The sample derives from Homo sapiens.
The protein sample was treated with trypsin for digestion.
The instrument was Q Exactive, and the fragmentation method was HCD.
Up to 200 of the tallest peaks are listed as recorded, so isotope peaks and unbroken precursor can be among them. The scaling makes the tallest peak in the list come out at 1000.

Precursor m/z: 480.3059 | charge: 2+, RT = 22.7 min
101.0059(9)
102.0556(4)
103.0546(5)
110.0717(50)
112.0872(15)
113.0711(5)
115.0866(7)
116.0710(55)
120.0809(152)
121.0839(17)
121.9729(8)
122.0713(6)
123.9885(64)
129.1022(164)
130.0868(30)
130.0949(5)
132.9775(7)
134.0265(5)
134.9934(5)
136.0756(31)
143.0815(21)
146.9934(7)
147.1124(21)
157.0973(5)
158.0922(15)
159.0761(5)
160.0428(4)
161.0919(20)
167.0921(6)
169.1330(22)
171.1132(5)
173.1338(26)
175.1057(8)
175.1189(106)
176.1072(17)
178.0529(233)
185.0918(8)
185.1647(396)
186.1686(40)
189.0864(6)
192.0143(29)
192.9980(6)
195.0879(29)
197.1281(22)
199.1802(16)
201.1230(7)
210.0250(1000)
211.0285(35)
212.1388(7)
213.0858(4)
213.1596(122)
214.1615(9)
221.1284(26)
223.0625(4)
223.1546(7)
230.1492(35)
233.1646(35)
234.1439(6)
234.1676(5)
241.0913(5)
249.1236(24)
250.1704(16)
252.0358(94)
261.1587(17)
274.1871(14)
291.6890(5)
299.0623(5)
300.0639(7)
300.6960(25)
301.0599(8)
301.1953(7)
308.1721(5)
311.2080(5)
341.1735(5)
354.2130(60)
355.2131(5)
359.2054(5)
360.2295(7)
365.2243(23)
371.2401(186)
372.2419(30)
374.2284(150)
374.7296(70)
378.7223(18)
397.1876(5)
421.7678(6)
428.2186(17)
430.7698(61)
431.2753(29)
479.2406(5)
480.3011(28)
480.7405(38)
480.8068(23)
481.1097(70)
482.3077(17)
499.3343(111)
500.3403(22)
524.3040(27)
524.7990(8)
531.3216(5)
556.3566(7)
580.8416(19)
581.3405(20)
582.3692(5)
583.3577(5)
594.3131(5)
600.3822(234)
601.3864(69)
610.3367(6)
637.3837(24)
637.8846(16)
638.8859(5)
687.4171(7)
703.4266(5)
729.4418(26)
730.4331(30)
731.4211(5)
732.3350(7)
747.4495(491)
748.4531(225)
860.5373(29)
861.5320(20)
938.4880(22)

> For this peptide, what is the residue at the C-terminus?
Arginine, i.e. R.

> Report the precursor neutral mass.
958.597 Da, i.e. (m/z − 1.00728) × 2.

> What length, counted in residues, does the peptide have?
8 residues.

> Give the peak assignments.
[(175.12, "y1"), (274.19, "y2"), (371.24, "y3"), (499.33, "y4"), (250.17, "y4²⁺"), (600.38, "y5"), (300.70, "y5²⁺"), (747.45, "y6"), (374.23, "y6²⁺"), (860.54, "y7"), (430.77, "y7²⁺"), (213.16, "b2"), (360.23, "b3"), (158.09, "y1-NH3"), (354.21, "y3-NH3"), (482.31, "y4-NH3"), (582.37, "y5-H2O"), (583.36, "y5-NH3"), (291.69, "y5-H2O²⁺"), (729.44, "y6-H2O"), (365.22, "y6-H2O²⁺"), (421.77, "y7-H2O²⁺"), (185.16, "a2"), (169.13, "internal PV-CO"), (197.13, "internal PV"), (212.14, "internal TK-H2O"), (221.13, "internal FT-CO"), (230.15, "internal TK"), (233.16, "internal IF-CO"), (249.12, "internal FT"), (261.16, "internal IF"), (112.09, "immonium R-NH3"), (120.08, "immonium F"), (121.08, "immonium F+i"), (186.17, "a2+i"), (214.16, "b2+i"), (234.17, "internal IF-CO+i"), (301.20, "y5²⁺+i"), (355.21, "y3-NH3+i"), (372.24, "y3+i"), (374.73, "y6²⁺+i"), (431.28, "y7²⁺+i"), (500.34, "y4+i"), (601.39, "y5+i"), (748.45, "y6+i")]

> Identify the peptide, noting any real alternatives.
VIFTKPVR, 0.99

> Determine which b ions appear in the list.
b2 and b3.

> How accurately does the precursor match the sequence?
Error in ppm: +0.9 (calculated m/z 480.3055).